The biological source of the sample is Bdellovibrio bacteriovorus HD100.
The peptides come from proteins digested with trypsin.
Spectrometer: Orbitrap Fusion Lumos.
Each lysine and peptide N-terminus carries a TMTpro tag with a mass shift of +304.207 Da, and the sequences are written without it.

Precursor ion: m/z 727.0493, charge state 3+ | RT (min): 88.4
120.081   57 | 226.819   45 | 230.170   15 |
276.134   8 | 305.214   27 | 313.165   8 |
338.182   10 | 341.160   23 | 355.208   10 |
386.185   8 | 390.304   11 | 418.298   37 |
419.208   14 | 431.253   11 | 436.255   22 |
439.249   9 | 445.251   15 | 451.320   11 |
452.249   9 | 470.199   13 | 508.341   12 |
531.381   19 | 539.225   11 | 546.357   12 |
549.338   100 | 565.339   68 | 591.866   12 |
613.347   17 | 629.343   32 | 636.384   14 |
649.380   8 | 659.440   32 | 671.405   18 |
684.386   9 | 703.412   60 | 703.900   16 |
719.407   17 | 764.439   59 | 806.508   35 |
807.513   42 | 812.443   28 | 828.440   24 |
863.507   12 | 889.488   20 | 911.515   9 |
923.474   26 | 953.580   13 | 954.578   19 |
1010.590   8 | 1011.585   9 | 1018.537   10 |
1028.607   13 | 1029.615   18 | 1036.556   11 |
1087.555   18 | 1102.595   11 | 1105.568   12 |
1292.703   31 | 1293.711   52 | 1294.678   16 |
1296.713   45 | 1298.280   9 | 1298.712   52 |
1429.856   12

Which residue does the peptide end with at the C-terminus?
Arginine, symbol R.

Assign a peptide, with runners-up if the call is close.
MLPGWESFVGAAPIPM[+15.9949]R (99%)

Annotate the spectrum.
419.21 y3 | 629.34 y5 | 828.44 y8 | 436.26 b1 | 549.34 b2 | 703.41 b4 | 889.49 b5 | 1018.54 b6 | 1105.57 b7 | 355.21 y3-CH4SO | 636.38 y6-CH4SO | 764.44 y8-CH4SO | 863.51 y9-CH4SO | 1087.56 b7-H2O | 341.16 int. PGW | 120.08 F immonium | 305.21 whole tag